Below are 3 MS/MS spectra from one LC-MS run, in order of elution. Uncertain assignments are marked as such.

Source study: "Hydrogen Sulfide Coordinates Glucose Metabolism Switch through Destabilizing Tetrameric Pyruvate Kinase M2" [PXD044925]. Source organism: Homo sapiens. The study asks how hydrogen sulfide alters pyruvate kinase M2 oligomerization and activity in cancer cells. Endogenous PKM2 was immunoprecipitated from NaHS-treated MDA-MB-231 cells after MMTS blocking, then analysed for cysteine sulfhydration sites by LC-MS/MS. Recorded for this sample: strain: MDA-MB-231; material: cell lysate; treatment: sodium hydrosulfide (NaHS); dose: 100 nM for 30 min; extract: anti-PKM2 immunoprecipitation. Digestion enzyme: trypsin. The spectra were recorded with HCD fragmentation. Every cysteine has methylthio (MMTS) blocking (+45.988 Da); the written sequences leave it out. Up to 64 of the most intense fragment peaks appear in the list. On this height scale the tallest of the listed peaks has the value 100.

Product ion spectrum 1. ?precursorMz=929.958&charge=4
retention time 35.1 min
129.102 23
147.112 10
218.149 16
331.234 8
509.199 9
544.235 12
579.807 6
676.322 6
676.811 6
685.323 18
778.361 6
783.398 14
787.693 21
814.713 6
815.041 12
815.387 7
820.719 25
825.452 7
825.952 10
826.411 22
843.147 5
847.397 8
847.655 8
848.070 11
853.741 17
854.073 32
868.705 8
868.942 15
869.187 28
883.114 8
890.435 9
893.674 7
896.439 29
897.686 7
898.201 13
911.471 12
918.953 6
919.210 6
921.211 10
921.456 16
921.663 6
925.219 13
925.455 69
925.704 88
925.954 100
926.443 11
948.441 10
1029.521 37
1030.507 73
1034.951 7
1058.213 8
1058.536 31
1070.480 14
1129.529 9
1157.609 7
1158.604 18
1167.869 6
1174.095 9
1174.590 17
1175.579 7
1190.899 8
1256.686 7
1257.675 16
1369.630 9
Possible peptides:
  EDGNKPGKEDGNKPGKEDGN[+0.9840]GVHVVKPGDTVN[+0.9840]DIAK (85%)
Monoisotopic mass: 3715.7925 Da
Fragment assignments: y1 (147.112) | y2 (218.149) | y3 (331.234) | y10 (1030.507) | y11 (1158.604) | y11 2+ (579.807) | y12 (1257.675) | y16 2+ (825.452) | y18 2+ (911.471) | y23 2+ (1174.590) | y23 3+ (783.398) | y26 3+ (883.114) | y27 3+ (921.456) | y31 3+ (1058.536) | y34 4+ (868.942) | b5 (544.235) | b8 (826.411) | b10 (1070.480) | b13 (1369.630) | b13 2+ (685.323) | b18 2+ (948.441) | b23 3+ (787.693) | b24 3+ (820.719) | b25 3+ (853.741) | b26 3+ (896.439) | b33 3+ (1129.529) | b35 3+ (1190.899) | y1-H2O (129.102) | b13-H2O 2+ (676.322) | b13-NH3 2+ (676.811) | prec-H2O 4+ (925.455) | prec-NH3 4+ (925.704) | y16 2+ M+1 (825.952) | b25 3+ M+1 (854.073) | y34 4+ M+1 (869.187) | prec-NH3 4+ M+1 (925.954)

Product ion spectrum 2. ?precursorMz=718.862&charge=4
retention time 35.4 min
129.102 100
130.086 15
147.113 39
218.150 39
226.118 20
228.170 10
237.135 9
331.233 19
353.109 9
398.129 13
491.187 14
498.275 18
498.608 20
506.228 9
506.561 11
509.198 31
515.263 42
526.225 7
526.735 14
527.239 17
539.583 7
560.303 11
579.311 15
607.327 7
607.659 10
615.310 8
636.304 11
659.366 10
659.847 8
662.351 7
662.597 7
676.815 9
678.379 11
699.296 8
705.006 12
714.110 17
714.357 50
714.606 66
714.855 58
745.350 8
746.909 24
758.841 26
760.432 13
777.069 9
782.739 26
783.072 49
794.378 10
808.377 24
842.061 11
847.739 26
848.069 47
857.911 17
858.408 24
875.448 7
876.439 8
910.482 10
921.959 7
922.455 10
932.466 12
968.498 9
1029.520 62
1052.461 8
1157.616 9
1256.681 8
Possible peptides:
  EDGNKPGKEDGN[-17.0265]GVHVVKPGDTVNDIAK (45%)
  EDGN[-17.0265]KPGKEDGNGVHVVKPGDTVNDIAK (10%)
Fragment assignments, taking the likeliest candidate: y1 (147.113) | y2 (218.150) | y3 (331.233) | y5 (560.303) | y6 (659.366) | y8 (875.448) | y9 (932.466) | y10 (1029.520) | y10 2+ (515.263) | y11 (1157.616) | y11 2+ (579.311) | y12 (1256.681) | y13 2+ (678.379) | y14 2+ (746.909) | y14 3+ (498.275) | y23 3+ (777.069) | b15 3+ (506.561) | b16 3+ (539.583) | b17 2+ (858.408) | b18 2+ (922.455) | b18 3+ (615.310) | b21 3+ (705.006) | b25 3+ (848.069) | y1-H2O (129.102) | y1-NH3 (130.086) | b4-H2O (398.129) | b5-H2O (526.225) | b10-H2O (1052.461) | b10-H2O 2+ (526.735) | prec-H2O 4+ (714.357) | prec-NH3 4+ (714.606) | int(VK) (228.170) | int(VH) (237.135) | y14 3+ M+1 (498.608) | b10-H2O 2+ M+1 (527.239) | prec-NH3 4+ M+1 (714.855)

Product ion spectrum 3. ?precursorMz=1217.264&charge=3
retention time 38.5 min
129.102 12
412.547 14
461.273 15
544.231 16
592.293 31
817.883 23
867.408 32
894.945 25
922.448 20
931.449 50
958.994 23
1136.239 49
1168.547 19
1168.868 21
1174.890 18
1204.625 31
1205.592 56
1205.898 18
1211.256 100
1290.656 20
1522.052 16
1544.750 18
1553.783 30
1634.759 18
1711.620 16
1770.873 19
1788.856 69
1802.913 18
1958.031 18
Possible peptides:
  EDGNKPGKEDGN[+0.9840]GVHVVKPGDTVNDIAKAN[+0.9840]GTTADK (55%)
Fragment assignments: y6 (592.293) | y12 (1205.592) | y18 (1788.856) | y18 2+ (894.945) | y19 2+ (958.994) | y24 2+ (1204.625) | y26 2+ (1290.656) | y31 2+ (1553.783) | b5 (544.231) | b16 (1634.759) | b16 2+ (817.883) | b17 2+ (867.408) | b18 2+ (931.449) | y1-H2O (129.102) | y18-H2O (1770.873) | y31-H2O 2+ (1544.750) | b18-H2O 2+ (922.448) | prec-H2O 3+ (1211.256)